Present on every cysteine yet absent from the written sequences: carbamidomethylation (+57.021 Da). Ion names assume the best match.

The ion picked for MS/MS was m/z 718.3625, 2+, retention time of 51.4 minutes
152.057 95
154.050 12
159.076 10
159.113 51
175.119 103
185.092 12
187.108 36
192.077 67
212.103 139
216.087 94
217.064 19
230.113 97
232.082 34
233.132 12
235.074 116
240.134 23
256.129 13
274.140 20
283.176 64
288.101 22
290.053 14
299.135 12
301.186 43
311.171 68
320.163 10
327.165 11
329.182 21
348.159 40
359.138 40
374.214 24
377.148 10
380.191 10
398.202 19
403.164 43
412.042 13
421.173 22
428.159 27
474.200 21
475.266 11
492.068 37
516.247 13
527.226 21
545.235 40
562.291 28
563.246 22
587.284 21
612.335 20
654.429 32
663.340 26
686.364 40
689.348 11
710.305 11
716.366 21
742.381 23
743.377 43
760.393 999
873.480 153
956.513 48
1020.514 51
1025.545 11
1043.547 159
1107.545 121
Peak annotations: 175.119 y1 +R, 374.214 y4 +GAA, 475.266 y5 +T, 562.291 y6 +S, 663.340 y7 +T, 760.393 y8 +P, 873.480 y9 +I, 1020.514 y10 +M[Oxidation], 1107.545 y11 +S, 230.113 b3 +AAS, 329.182 b4 +V, 563.246 b6 +SM[Oxidation], 742.381 y8-H2O, 956.513 y10-CH4SO, 1043.547 y11-CH4SO, 212.103 b3-H2O, 311.171 b4-H2O, 398.202 b5-H2O, 545.235 b6-H2O, 612.335 b7-CH4SO, 301.186 a4, 686.364 parent-CH4SO++, 159.076 int(AS), 159.113 int(SV-CO), 187.108 int(SV), 217.064 int(SM[Oxidation]-H2O), 235.074 int(SM[Oxidation]), 256.129 int(SVS-H2O), 274.140 int(SVS), 348.159 int(SM[Oxidation]I), 421.173 int(SVSM[Oxidation])
Suggested sequence: AASVSM[Oxidation]IPTSTGAAR [0.99]
PTMs: oxidation on M6 | Elemental formula: C58H102N18O22S | Mass error: -2.2 ppm | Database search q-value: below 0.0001 | Protein's organism: Ruegeria pomeroyi | Precursor neutral mass: 1434.710 Da | Order not fixed by the main ion series: A1-S3, G12-A14

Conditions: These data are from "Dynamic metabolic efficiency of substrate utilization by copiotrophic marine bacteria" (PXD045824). Organisms in this study: Alteromonas macleodii and Ruegeria pomeroyi DSS-3. Conditions of this sample: strain: DSS-3; material: cells; medium: glucose + acetate. Protease: trypsin. Spectra were acquired on Orbitrap Fusion.